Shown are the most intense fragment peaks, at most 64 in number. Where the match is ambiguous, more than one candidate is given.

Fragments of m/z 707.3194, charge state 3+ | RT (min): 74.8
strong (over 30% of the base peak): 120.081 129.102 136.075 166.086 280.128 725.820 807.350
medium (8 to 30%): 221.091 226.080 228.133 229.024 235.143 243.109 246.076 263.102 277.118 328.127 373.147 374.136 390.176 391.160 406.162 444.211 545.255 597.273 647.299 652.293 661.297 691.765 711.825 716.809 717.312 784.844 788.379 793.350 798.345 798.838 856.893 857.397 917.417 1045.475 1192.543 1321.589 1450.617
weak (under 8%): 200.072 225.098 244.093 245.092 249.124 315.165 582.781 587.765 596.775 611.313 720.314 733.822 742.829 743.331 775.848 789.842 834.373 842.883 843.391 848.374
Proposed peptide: KADETKDEQFEEYVQNF (confidence 99%)
Modified residues: none
Formula: C93H134N22O35
Monoisotopic mass: 2118.9382 Da
Precursor mass error: -0.9 ppm
Matched intensity: 67%
Bonds covered: 13 of 16
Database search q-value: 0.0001
Protein: Amphiphysin (AMPH, P49418)
Residues: 30-46
Species: Homo sapiens
Peak assignments:
y1 +F: 166.086
y2 +N: 280.128
b3 +KAD: 315.165
b4 +E: 444.211
b5 +T: 545.255
b7 +KD: 788.379
b8 +E: 917.417
b9 +Q: 1045.475
b10 +F: 1192.543
b10++: 596.775
b11 +E: 1321.589
b11++: 661.297
b12 +E: 1450.617
b12++: 725.820
b13++ +Y: 807.350
b14++ +V: 856.893
y2-NH3: 263.102
y3-H2O: 390.176
y3-NH3: 391.160
b10-H2O++: 587.765
b11-H2O++: 652.293
b12-H2O++: 716.809
b12-NH3++: 717.312
b13-H2O++: 798.345
b13-NH3++: 798.838
b14-NH3++: 848.374
int(VQ): 228.133
int(QN): 243.109
int(FE-CO): 249.124
int(FE): 277.118
int(FEE): 406.162
immonium F: 120.081
immonium Y: 136.075
b14++ M+1: 857.397

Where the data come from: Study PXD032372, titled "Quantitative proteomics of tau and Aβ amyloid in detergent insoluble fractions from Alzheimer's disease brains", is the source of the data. Species: Homo sapiens. Sample details: material: frontal cortex; clinical group: Alzheimer's disease. Proteolysis was carried out with Lys-N. Instrument used: Orbitrap Eclipse. Fragmentation used: HCD.